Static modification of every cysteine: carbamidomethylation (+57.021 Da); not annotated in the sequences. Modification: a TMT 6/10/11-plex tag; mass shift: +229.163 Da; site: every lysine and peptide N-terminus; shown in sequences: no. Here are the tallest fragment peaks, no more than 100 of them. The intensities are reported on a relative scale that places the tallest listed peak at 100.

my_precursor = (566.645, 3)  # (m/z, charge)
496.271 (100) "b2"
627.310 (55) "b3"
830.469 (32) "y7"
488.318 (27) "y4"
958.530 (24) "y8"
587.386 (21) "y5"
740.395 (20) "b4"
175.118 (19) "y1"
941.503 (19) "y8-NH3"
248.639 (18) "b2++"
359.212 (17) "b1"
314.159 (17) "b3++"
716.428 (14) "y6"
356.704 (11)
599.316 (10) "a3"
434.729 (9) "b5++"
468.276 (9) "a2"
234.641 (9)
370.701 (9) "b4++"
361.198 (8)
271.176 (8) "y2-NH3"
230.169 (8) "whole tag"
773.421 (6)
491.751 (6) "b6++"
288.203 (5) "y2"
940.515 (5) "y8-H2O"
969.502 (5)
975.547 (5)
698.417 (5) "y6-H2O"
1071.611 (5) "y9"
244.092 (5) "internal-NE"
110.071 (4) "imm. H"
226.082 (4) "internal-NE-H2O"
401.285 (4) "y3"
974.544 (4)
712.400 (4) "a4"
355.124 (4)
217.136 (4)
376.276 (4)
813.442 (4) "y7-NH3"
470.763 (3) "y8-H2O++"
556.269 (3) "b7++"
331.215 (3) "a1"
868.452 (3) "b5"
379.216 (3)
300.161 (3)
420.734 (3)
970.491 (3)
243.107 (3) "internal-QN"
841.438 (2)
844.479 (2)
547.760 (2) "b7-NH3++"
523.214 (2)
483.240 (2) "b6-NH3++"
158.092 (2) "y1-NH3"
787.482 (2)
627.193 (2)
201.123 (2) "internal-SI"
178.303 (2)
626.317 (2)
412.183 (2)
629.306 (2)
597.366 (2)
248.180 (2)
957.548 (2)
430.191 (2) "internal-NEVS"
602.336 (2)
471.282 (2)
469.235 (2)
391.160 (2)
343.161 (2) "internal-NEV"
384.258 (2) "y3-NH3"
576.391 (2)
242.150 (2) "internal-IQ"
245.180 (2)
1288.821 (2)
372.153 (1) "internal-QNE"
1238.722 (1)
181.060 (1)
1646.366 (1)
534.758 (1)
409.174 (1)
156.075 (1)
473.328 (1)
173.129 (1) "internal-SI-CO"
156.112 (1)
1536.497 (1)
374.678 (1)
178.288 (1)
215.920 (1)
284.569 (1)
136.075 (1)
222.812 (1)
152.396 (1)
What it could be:
- EHMIQNEVSILR [99%]
Order taken from the database: none

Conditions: The study's record names Homo sapiens and Mus musculus. Sample details: method: TMT isobaric labelling, high pH reversed-phase fractionation, nanoLC-MS/MS DDA; fraction: fraction 10. For digestion, trypsin was used. The method of fragmentation was HCD.